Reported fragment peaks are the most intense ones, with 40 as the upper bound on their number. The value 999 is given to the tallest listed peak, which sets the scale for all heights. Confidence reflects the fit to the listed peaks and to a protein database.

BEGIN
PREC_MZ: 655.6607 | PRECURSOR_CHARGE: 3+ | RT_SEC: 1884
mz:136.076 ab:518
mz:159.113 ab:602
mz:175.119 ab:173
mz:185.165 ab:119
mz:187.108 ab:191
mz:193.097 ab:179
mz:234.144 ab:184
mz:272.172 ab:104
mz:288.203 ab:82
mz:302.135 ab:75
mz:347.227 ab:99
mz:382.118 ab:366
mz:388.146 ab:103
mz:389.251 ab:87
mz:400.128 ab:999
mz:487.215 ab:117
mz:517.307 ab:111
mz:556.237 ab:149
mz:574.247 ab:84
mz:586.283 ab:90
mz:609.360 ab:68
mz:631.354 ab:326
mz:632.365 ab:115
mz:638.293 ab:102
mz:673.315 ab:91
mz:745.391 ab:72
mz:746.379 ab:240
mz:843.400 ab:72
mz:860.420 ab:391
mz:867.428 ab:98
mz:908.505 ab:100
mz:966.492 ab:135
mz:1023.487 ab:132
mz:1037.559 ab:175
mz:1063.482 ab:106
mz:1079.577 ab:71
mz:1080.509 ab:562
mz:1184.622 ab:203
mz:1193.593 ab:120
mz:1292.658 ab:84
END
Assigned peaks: immonium Y (136.076), a2 (159.113), y1 (175.119), b2 (187.108), y2 (288.203), b3 (302.135), internal-DSQG (388.146), y3 (389.251), y4 (517.307), b6-H2O (556.237), b6 (574.247), y5 (631.354), b7 (673.315), y6 (746.379), y7-NH3 (843.400), y7 (860.420), y8 (1023.487), y9-NH3 (1063.482), y9 (1080.509), y10 (1193.593), y11 (1292.658)
Sequence: SVDSQGVVIGYNN(deam)NQTLR
Estimated confidence: high
Runners-up: SVDSQGVVIGYN(deam)NNQTLR - very low
Too few site-determining ions to place the modification firmly.
Modifications: deamidation on N13
Chemical formula: C82H133N25O31
Theoretical neutral mass: 1963.9599 Da
Precursor error: +0.2 ppm
Matched intensity: 56%
Protein: HugZ family heme oxygenase (HG562_01845, A0AAE7TS34)
Protein positions: 37-54
Taxon: Helicobacter pylori
Neutral mass: 1963.960 Da

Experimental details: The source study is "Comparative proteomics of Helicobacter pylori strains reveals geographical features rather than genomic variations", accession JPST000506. Sample details: organism: Helicobacter pylori. The protease used was trypsin.